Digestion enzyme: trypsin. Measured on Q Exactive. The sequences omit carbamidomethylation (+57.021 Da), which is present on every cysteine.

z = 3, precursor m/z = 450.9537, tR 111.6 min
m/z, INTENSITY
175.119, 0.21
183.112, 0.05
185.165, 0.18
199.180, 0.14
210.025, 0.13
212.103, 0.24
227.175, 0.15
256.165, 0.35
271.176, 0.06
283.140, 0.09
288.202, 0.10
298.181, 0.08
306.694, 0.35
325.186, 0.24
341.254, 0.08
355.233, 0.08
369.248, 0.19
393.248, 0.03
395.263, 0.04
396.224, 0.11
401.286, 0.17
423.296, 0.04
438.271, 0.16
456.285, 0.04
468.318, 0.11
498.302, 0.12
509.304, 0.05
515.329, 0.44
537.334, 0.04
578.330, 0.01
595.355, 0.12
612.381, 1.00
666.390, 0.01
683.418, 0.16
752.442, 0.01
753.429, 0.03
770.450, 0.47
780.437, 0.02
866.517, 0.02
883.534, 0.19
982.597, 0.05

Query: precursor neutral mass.
1349.839 Da, the result of (m/z minus 1.00728) times 3.

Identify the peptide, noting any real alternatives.
AALLVLSAPNLLR, almost certain

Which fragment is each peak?
m/z 175.119: y1
m/z 288.202: y2
m/z 401.286: y3
m/z 515.329: y4
m/z 612.381: y5
m/z 306.694: y5²⁺
m/z 683.418: y6
m/z 770.450: y7
m/z 883.534: y8
m/z 982.597: y9
m/z 256.165: b3
m/z 369.248: b4
m/z 468.318: b5
m/z 271.176: y2-NH3
m/z 498.302: y4-NH3
m/z 595.355: y5-NH3
m/z 298.181: y5-NH3²⁺
m/z 666.390: y6-NH3
m/z 752.442: y7-H2O
m/z 753.429: y7-NH3
m/z 341.254: a4
m/z 199.180: internal-LL-CO
m/z 212.103: internal-PN
m/z 227.175: internal-LL
m/z 283.140: internal-APN
m/z 325.186: internal-PNL
m/z 396.224: internal-APNL
m/z 438.271: internal-PNLL